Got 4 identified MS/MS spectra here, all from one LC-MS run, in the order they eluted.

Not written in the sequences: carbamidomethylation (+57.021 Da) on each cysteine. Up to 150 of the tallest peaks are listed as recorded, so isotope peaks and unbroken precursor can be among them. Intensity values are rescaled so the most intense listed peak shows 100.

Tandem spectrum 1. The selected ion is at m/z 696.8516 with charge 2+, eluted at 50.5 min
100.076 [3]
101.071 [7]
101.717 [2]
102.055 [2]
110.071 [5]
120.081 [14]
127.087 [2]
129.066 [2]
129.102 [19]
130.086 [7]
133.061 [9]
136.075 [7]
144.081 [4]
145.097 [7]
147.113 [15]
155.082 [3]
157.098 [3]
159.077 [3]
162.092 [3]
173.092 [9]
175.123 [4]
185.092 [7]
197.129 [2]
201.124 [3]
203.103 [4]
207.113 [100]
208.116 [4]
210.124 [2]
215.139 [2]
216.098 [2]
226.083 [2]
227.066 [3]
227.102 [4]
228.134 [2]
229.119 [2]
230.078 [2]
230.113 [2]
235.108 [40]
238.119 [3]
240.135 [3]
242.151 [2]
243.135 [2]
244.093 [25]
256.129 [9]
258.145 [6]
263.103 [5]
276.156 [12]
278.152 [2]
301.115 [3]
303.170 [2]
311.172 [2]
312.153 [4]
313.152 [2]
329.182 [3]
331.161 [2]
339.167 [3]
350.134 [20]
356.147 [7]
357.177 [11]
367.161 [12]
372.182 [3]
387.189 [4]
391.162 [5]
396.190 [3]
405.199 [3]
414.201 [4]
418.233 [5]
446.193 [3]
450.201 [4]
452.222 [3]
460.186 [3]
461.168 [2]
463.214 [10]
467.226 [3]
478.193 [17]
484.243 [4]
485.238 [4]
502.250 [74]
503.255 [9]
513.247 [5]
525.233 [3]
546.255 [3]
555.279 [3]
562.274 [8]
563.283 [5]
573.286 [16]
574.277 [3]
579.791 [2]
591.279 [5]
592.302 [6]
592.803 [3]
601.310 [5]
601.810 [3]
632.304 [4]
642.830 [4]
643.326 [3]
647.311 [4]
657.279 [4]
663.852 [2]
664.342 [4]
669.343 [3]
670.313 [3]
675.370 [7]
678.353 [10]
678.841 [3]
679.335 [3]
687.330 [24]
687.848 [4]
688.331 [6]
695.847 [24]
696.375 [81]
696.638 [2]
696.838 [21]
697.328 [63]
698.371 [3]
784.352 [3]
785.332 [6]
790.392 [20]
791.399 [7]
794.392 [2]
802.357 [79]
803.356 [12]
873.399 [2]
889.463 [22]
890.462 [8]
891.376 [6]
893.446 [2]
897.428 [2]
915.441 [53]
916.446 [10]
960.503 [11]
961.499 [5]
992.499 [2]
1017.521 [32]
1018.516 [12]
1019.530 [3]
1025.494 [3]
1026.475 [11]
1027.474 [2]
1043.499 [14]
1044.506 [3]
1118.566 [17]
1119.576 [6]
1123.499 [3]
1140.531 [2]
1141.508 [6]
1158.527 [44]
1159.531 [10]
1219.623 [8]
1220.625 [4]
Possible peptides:
1) ATTTGAVDLVNSDK isolated at M+1 0.99
PTMs: none
Elemental formula: C57H98N16O24
Theoretical neutral mass: 1390.6940 Da
Intensity explained: 20%
Neutral mass: 1391.689 Da (M+1 peak)
Residues whose order the peaks leave open: A1-T2, L9-V10, N11-D13
Annotation: 129.102 is y1-H2O; 130.086 is y1-NH3; 145.097 is a2; 147.113 is y1; 155.082 is b2-H2O; 173.092 is b2; 228.134 is int(GAV); 230.113 is int(TGA); 256.129 is b3-H2O; 329.182 is int(TGAV); 331.161 is y3-H2O; 357.177 is b4-H2O; 387.189 is y7-NH3++; 414.201 is b5-H2O; 446.193 is y4-NH3; 463.214 is y4; 485.238 is b6-H2O; 601.310 is y12-H2O++; 601.810 is y12-H2O++ isotope; 675.370 is y6; 790.392 is y7; 791.399 is y7 isotope; 889.463 is y8; 890.462 is y8 isotope; 960.503 is y9; 961.499 is y9 isotope; 1017.521 is y10; 1018.516 is y10 isotope; 1118.566 is y11; 1119.576 is y11 isotope; 1219.623 is y12; 1220.625 is y12 isotope

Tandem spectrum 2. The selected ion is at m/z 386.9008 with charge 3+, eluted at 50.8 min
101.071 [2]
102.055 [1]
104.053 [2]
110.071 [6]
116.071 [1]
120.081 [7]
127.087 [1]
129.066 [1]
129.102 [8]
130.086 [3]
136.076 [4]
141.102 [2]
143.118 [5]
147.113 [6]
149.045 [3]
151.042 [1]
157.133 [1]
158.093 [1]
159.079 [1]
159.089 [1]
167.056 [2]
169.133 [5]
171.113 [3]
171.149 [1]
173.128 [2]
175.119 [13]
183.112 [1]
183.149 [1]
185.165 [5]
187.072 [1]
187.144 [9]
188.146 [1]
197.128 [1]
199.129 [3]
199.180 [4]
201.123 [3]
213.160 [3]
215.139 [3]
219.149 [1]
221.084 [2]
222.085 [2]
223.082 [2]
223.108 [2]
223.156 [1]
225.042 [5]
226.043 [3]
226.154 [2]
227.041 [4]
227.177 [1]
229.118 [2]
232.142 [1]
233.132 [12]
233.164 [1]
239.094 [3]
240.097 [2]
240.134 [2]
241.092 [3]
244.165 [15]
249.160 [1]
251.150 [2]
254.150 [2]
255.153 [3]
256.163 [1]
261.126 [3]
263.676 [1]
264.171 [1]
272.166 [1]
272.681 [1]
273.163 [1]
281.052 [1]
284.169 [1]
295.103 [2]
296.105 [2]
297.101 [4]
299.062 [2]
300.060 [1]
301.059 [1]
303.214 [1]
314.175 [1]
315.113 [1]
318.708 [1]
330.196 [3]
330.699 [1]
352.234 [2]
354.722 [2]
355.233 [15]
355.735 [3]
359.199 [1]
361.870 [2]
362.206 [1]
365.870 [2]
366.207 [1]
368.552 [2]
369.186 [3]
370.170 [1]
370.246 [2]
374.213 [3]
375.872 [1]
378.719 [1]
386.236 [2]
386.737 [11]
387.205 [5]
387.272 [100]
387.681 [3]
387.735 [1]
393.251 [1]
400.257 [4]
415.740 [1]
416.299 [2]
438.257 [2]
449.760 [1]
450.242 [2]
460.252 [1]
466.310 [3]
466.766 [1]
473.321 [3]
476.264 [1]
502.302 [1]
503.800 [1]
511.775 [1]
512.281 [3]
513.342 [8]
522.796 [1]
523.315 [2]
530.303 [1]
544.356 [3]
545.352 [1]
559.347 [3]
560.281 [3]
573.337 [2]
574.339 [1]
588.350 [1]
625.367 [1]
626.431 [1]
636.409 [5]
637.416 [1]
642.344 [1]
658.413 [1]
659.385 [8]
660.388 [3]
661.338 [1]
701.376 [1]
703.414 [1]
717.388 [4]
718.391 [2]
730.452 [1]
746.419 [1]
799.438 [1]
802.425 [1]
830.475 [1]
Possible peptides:
1) IITIEDGIRK isolated at M+1 0.90
PTMs: none
Elemental formula: C51H92N14O16
Theoretical neutral mass: 1156.6816 Da
Intensity explained: 8%
Taxon: Bacteroides intestinalis
Neutral mass: 1157.681 Da (M+1 peak)
Residues whose order the peaks leave open: none
Annotation: 102.055 is imm. E; 129.102 is y1-H2O; 130.086 is y1-NH3; 147.113 is y1; 199.180 is a2; 227.177 is b2; 303.214 is y2; 359.199 is y6++; 415.740 is y7++; 416.299 is y3; 473.321 is y4; 588.350 is y5; 717.388 is y6; 718.391 is y6 isotope; 830.475 is y7

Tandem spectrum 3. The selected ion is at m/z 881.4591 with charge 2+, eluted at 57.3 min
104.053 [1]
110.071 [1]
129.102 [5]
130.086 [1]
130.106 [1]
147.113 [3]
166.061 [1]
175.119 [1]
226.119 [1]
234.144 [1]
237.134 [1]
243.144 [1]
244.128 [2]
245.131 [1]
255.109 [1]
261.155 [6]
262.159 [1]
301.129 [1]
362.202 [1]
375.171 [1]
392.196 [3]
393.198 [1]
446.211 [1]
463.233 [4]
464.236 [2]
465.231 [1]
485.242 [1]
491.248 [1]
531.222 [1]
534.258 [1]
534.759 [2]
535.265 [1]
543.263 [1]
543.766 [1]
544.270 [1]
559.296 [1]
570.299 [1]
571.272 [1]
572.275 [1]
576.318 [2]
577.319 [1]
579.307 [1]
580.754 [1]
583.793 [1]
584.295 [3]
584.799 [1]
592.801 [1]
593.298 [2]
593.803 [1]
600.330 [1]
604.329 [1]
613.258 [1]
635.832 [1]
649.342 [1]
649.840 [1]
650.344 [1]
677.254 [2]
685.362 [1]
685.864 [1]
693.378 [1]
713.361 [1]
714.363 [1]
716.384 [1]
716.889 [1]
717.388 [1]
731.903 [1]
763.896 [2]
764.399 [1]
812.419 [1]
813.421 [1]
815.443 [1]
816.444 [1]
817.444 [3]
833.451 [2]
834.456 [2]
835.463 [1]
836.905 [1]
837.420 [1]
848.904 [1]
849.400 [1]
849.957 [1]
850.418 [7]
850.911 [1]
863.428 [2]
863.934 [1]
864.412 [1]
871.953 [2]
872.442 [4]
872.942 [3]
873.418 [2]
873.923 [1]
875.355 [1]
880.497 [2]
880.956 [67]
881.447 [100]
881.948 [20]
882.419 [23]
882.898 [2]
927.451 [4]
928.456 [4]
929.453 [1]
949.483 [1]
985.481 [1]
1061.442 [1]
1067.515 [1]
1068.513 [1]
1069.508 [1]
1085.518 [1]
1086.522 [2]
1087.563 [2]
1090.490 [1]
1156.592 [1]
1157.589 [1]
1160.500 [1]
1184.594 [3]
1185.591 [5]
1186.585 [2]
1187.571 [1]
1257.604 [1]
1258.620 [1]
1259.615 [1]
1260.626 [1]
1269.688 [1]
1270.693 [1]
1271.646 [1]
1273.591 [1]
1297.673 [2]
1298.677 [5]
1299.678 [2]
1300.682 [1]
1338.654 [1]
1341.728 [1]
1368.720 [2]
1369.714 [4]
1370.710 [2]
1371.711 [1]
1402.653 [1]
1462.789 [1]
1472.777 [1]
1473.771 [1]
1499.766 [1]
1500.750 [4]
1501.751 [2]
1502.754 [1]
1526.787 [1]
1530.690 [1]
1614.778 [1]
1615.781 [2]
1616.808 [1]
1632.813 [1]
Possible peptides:
1) VNDREVVDGTVIAMNK isolated at M+2 0.99
PTMs: none
Elemental formula: C73H126N22O26S
Theoretical neutral mass: 1758.8934 Da
Intensity explained: 29%
Neutral mass: 1760.904 Da (M+2 peak)
Residues whose order the peaks leave open: V1-D3, E5-V6, G9-T10
Annotation: 104.053 is imm. M; 129.102 is y1-H2O; 130.086 is y1-NH3; 130.106 is y1-H2O isotope; 147.113 is y1; 243.144 is y2-H2O; 244.128 is y2-NH3; 245.131 is y2-NH3 isotope; 261.155 is y2; 262.159 is y2 isotope; 375.171 is y3-NH3; 392.196 is y3; 393.198 is y3 isotope; 446.211 is y4-NH3; 463.233 is y4; 464.236 is y4 isotope; 485.242 is b4; 534.258 is b10-H2O++; 534.759 is b10-H2O++ isotope; 535.265 is b10-H2O++ 2nd isotope; 543.263 is b10++; 543.766 is b10++ isotope; 544.270 is b10++ 2nd isotope; 559.296 is y5-NH3; 576.318 is y5; 577.319 is y5 isotope; 583.793 is b11-H2O++; 584.295 is b11-H2O++ isotope; 584.799 is b11-H2O++ 2nd isotope; 592.801 is b11++; 593.298 is b11++ isotope; 593.803 is b11++ 2nd isotope; 649.342 is b12++; 649.840 is b12++ isotope; 650.344 is b12++ 2nd isotope; 685.362 is a6; 713.361 is b6; 714.363 is b6 isotope; 716.384 is y13++; 716.889 is y13++ isotope; 717.388 is y13++ 2nd isotope; 812.419 is b7; 813.421 is b7 isotope; 815.443 is y8-H2O; 816.444 is y8-H2O isotope; 817.444 is y8-H2O 2nd isotope; 833.451 is y8; 834.456 is y8 isotope; 835.463 is y8 2nd isotope; 927.451 is b8; 928.456 is b8 isotope; 929.453 is b8 2nd isotope; 1067.515 is b10-H2O; 1068.513 is b10-H2O isotope; 1069.508 is b10-H2O 2nd isotope; 1085.518 is b10; 1086.522 is b10 isotope; 1156.592 is a11; 1157.589 is a11 isotope; 1184.594 is b11; 1185.591 is b11 isotope; 1186.585 is b11 2nd isotope; 1258.620 is y12-NH3; 1259.615 is y12-NH3 isotope; 1260.626 is y12-NH3 2nd isotope; 1297.673 is b12; 1298.677 is b12 isotope; 1299.678 is b12 2nd isotope; 1300.682 is b12 3rd isotope; 1368.720 is b13; 1369.714 is b13 isotope; 1370.710 is b13 2nd isotope; 1371.711 is b13 3rd isotope; 1499.766 is b14

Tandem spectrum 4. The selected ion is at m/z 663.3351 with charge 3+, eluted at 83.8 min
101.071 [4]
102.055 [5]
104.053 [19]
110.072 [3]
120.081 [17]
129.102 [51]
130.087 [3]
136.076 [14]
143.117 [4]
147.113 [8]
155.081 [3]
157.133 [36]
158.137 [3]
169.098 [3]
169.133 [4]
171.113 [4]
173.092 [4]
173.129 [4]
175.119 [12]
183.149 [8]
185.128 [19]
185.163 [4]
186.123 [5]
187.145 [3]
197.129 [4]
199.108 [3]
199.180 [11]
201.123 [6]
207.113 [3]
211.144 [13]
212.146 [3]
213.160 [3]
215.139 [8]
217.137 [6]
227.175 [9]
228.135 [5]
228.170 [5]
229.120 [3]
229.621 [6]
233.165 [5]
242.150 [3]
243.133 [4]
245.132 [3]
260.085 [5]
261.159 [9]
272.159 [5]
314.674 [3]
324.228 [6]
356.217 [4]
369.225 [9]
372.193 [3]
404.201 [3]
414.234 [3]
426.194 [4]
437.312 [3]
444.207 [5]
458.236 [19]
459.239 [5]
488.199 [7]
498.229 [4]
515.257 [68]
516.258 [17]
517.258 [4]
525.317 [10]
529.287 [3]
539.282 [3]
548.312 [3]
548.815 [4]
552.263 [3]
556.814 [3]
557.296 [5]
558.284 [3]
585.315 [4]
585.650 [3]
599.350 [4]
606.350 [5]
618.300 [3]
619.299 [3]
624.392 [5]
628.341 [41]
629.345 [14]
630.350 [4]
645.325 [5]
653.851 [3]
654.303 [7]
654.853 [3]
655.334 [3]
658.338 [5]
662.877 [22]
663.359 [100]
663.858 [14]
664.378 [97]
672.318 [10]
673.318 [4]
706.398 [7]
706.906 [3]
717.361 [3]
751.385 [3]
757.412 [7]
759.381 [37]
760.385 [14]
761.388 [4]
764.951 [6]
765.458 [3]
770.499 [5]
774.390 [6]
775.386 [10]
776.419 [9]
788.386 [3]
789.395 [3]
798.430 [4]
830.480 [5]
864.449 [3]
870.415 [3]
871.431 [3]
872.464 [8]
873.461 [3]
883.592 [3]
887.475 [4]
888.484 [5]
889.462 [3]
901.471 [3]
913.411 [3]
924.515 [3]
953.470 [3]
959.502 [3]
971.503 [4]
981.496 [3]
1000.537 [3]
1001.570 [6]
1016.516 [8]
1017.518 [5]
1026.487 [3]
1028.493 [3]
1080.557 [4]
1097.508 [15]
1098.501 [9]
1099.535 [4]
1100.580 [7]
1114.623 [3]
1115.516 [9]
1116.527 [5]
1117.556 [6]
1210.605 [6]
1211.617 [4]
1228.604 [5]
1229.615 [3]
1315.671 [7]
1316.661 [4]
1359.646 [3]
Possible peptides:
1) AISGDLDPTTGSIMLGPGER isolated at M+1 0.99
PTMs: none
Elemental formula: C83H139N23O31S
Theoretical neutral mass: 1985.9728 Da
Intensity explained: 42%
Neutral mass: 1986.983 Da (M+1 peak)
Residues whose order the peaks leave open: A1-I2, G4-D5, P8-T9, P17-E19
Annotation: 102.055 is imm. E; 104.053 is imm. M; 143.117 is int(LG-CO); 155.081 is int(GP); 157.133 is a2; 158.137 is a2 isotope; 171.113 is int(LG); 173.129 is int(IS-CO); 175.119 is y1; 185.128 is b2; 199.108 is int(PT); 201.123 is int(IS); 217.137 is int(IM-CO); 229.120 is int(DL); 229.621 is y4++; 245.132 is int(IM); 260.085 is int(SGD); 272.159 is b3; 314.674 is y6++; 426.194 is b5-H2O; 444.207 is b5; 458.236 is y4; 459.239 is y4 isotope; 498.229 is y5-NH3; 515.257 is y5; 516.258 is y5 isotope; 517.258 is y5 2nd isotope; 539.282 is b6-H2O; 557.296 is b6; 628.341 is y6; 629.345 is y6 isotope; 630.350 is y6 2nd isotope; 654.303 is b7-H2O; 658.338 is y13++; 672.318 is b7; 673.318 is b7 isotope; 759.381 is y7; 760.385 is y7 isotope; 761.388 is y7 2nd isotope; 870.415 is b9; 872.464 is y8; 873.461 is y8 isotope; 953.470 is b10-H2O; 959.502 is y9; 1016.516 is y10; 1017.518 is y10 isotope; 1028.493 is b11; 1097.508 is b12-H2O; 1115.516 is b12; 1116.527 is b12 isotope; 1117.556 is y11; 1210.605 is b13-H2O; 1211.617 is b13-H2O isotope; 1228.604 is b13; 1229.615 is b13 isotope; 1315.671 is y13; 1359.646 is b14

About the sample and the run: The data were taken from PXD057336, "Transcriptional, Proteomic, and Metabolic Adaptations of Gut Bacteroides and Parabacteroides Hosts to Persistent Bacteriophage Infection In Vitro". Enzymatic digestion was performed using trypsin. Data were collected with HCD fragmentation on Orbitrap Exploris 480.